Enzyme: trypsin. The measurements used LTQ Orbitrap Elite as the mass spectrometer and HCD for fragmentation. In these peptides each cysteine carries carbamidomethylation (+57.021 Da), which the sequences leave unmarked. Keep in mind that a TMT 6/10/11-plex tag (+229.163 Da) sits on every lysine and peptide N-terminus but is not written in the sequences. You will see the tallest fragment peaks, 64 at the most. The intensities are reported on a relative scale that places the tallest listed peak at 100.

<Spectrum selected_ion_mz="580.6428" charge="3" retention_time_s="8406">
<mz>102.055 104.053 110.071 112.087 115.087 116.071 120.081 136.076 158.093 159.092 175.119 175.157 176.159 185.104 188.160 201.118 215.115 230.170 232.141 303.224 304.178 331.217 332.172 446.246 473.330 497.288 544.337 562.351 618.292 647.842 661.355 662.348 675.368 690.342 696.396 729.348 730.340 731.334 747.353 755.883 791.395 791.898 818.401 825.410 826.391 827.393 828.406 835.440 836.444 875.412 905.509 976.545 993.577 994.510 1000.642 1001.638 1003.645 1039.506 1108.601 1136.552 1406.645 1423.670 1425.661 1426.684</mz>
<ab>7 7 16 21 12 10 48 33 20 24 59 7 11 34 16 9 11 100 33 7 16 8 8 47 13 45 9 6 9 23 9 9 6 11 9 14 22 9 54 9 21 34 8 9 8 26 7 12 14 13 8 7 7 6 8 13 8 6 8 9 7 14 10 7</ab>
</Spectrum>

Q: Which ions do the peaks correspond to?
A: 175.119 = y1, 232.141 = y2, 993.577 = y7, 497.288 = y7++, 1108.601 = y8, 647.842 = y9++, 331.217 = b1, 446.246 = b2, 747.353 = b4, 875.412 = b6, 158.093 = y1-NH3, 215.115 = y2-NH3, 905.509 = y6-NH3, 976.545 = y7-NH3, 729.348 = b4-H2O, 303.224 = a1, 102.055 = E immonium, 112.087 = R-NH3 immonium, 120.081 = F immonium, 159.092 = W immonium, 230.170 = cleaved tag

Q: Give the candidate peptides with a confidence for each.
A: TDWDAGFKEGR - confident, 99%

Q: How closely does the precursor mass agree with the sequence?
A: Theoretical m/z = 580.6421, thus error = +1.2 ppm.

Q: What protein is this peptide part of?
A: Nuclear cap-binding protein subunit 2 (Ncbp2, Q9CQ49), residues 113 to 123.

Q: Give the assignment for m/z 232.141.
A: Ion y2 is the peak at m/z 232.141: the last 2 residues (GR), charge 1+.

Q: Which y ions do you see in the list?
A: y1, y2, y7, y8 and y9.